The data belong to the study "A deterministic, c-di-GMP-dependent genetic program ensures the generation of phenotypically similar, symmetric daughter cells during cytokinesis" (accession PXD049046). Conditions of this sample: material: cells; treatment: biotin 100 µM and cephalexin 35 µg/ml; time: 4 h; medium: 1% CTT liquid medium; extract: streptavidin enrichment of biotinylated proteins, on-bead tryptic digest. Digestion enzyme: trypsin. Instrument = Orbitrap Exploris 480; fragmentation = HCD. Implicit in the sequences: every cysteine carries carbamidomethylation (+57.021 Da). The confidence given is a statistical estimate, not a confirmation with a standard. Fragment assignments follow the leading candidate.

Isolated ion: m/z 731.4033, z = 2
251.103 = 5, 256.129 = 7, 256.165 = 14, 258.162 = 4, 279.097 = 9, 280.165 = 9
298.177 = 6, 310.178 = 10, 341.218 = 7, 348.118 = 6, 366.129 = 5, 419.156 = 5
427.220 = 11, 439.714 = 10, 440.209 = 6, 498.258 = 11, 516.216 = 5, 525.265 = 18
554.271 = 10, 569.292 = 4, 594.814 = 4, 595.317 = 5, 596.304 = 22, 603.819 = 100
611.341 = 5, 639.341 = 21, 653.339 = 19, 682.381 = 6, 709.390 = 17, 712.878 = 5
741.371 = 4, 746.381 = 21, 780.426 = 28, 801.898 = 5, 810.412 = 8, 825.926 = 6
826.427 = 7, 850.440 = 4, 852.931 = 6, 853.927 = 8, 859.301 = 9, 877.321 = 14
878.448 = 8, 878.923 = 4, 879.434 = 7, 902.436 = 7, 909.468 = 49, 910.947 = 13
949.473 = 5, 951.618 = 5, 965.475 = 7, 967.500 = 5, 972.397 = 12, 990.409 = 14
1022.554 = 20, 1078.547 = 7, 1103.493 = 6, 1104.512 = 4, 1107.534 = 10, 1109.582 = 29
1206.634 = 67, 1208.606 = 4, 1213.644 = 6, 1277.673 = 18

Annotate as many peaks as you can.
256.129: internal APS, 256.165: b(3), 280.165: internal PSI-18, 298.177: internal PSI, 310.178: y(2), 427.220: internal PSIE, 498.258: internal PSIEA, 525.265: y(4), 594.814: y(11)-18^2, 595.317: y(11)-18^2 iso1, 596.304: y(5), 603.819: y(11)^2, 611.341: internal PSIEAL, 639.341: y(12)^2, 682.381: b(7), 709.390: y(6), 780.426: y(7), 909.468: y(8), 1022.554: y(9), 1109.582: y(10), 1206.634: y(11), 1277.673: y(12)

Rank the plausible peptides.
AIAPSIEALASQYK (firm, 99%)

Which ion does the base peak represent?
What appears at m/z 603.819 is y(11)^2, namely the last 11 residues (PSIEALASQYK), charge 2+.